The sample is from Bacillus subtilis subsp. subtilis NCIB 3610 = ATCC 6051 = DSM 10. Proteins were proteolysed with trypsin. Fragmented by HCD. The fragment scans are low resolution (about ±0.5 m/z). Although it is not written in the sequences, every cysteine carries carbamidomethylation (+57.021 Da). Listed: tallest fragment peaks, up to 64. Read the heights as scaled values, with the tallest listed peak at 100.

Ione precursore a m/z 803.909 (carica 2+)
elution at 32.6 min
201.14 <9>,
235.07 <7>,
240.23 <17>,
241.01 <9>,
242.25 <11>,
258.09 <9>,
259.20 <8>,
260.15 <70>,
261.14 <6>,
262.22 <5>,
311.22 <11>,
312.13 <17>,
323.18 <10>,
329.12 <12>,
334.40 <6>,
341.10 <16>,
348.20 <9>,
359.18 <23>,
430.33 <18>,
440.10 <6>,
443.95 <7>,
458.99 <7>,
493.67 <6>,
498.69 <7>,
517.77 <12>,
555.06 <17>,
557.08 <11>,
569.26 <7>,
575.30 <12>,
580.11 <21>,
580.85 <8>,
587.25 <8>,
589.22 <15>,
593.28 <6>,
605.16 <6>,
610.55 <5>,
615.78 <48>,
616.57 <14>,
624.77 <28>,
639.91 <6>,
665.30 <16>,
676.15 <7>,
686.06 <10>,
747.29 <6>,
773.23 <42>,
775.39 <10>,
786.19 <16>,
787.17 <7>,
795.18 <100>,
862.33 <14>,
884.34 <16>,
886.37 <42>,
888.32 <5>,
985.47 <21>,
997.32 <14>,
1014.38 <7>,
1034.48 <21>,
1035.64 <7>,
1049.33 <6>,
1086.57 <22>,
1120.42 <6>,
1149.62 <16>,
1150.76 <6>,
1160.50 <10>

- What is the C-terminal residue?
  Lysine, i.e. K.

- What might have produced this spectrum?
  QAEEDGDRIYAVIK
How sure: 95%

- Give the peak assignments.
    242.25 y2-H2O
  260.15 y2
  311.22 b3-H2O
  312.13 b3-NH3
  329.12 b3
  341.10 y3-H2O
  359.18 y3
  430.33 y4
  440.10 b4-H2O
  517.77 y9^2
  555.06 b5-H2O
  575.30 y5-H2O or y10^2
  589.22 b10^2
  593.28 y5
  615.78 b11-H2O^2
  624.77 b11^2
  639.91 y11^2
  795.18 parent-H2O^2
  862.33 y7
  884.34 b8-NH3
  997.32 b9-NH3
  1014.38 b9
  1034.48 y9
  1035.64 y9 M+1
  1149.62 y10
  1150.76 y10 M+1
  1160.50 b10-NH3

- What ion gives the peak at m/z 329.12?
  The peak at m/z 329.12 is b3: the first 3 residues (QAE), charge 1+.

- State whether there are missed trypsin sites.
  Yes, 1; the enzyme did not cut after R8.

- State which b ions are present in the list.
  b3, b9, b10 and b11.